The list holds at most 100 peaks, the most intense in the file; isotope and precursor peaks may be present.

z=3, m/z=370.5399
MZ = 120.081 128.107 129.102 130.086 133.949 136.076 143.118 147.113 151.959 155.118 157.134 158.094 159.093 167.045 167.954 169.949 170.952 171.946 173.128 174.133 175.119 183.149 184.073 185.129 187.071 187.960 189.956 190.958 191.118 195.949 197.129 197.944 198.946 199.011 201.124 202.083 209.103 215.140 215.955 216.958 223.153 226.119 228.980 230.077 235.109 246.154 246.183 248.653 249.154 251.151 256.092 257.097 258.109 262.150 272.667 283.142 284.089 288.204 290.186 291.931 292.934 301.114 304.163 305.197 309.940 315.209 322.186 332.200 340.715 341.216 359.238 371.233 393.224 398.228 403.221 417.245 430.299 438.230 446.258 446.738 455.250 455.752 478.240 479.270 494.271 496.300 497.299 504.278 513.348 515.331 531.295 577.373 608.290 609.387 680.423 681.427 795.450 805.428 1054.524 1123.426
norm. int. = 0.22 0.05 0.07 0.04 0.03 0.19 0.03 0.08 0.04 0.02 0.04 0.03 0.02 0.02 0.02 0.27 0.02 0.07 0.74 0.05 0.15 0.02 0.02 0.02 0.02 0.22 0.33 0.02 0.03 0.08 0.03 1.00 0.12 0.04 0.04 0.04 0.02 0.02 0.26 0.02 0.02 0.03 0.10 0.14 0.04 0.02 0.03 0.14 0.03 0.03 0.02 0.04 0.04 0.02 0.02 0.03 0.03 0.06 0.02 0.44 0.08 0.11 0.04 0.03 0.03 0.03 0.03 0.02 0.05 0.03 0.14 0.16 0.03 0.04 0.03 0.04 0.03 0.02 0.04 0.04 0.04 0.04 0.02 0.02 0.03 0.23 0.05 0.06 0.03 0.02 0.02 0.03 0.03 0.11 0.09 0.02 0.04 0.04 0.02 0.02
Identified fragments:
175.119: y1
288.204: y2
359.238: y3
496.300: y4
248.653: y4++
609.387: y5
305.197: y5++
680.423: y6
340.715: y6++
795.450: y7
398.228: y7++
455.250: y8++
201.124: b2
158.094: y1-NH3
479.270: y4-NH3
332.200: y6-NH3++
446.738: y8-NH3++
173.128: a2
301.114: int. NDA
322.186: int. ALH
393.224: int. ALHA
174.133: a2 isotope
249.154: y4++ isotope
341.216: y6++ isotope
455.752: y8++ isotope
497.299: y4 isotope
681.427: y6 isotope
Possible identities:
* SINDALHALR	99%
Chemical formula: C47H80N16O15 | Precursor error: -0.9 ppm | Share of listed intensity explained: 31% | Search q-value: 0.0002

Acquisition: The sample: organism: Metallosphaera javensis and Candidatus Micrarchaeota ARM-1; material: whole cells; treatment: co-culture with symbiont ARM-1. Protein cleavage by trypsin. Acquired on Orbitrap Exploris 480 with HCD.